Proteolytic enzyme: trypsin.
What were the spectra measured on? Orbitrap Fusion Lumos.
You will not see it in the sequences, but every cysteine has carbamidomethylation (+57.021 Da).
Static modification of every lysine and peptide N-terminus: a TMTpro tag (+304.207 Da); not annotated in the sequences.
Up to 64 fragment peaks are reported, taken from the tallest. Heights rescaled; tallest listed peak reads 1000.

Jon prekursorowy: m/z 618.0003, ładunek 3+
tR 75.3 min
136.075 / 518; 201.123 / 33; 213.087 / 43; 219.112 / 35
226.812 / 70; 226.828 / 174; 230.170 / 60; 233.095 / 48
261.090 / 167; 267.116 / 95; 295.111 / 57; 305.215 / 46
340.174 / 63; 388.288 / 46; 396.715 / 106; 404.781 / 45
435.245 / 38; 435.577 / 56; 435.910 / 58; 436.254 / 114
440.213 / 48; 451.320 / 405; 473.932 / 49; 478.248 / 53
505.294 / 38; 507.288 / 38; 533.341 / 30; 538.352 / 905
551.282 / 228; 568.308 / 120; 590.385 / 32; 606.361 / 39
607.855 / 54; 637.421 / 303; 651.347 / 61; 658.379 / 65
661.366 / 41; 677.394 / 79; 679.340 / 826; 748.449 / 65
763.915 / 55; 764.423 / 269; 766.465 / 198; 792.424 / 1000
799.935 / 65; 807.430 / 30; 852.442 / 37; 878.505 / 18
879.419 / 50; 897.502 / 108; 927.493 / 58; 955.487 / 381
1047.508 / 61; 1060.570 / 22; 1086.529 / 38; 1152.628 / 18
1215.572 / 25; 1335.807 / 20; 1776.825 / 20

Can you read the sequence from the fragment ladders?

In neutral form, the 3+ precursor at m/z 618.0003 has a mass of 1850.979 Da.

y series, read from the C-terminus, starting from water plus a proton (19.018):
y1 451.320: +432.302 = K(+304.21)
y2 538.352: +87.032 = S
y3 637.421: +99.069 = V
y4 766.465: +129.044 = E
y5 897.502: +131.037 = M
y6 1060.570: +163.068 = Y
Intact peptide (MH+) less the final y ion: 791.42 = an open gap

The b series goes from the N-terminus, and its starting value is a proton (1.007):
b1 436.254: +435.247 = M with the terminal +304.21
b2 551.282: +115.028 = D
b3 679.340: +128.058 = Q
b4 792.424: +113.084 = L/I
b5 955.487: +163.063 = Y
b6 1086.529: +131.042 = M
b7 1215.572: +129.043 = E
Between the last b ion and the whole peptide (MH+ - H2O): 618.40 = an open gap

So the match is MDQLYMEVSK, and its mass works out to 1850.977 Da. The steps do not tell L from I, so the letters chosen there are not shown by the ladders.

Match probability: 99%
Identified fragments: 136.08 = immonium Y; 233.10 = ME-CO internal; 261.09 = ME internal; 267.12 = YM-CO internal; 295.11 = YM internal; 305.22 = whole tag; 436.25 = b1; 451.32 = y1; 538.35 = y2; 551.28 = b2; 637.42 = y3; 679.34 = b3; 748.45 = y4-H2O; 766.47 = y4; 792.42 = b4; 897.50 = y5; 927.49 = a5; 955.49 = b5; 1060.57 = y6; 1086.53 = b6; 1215.57 = b7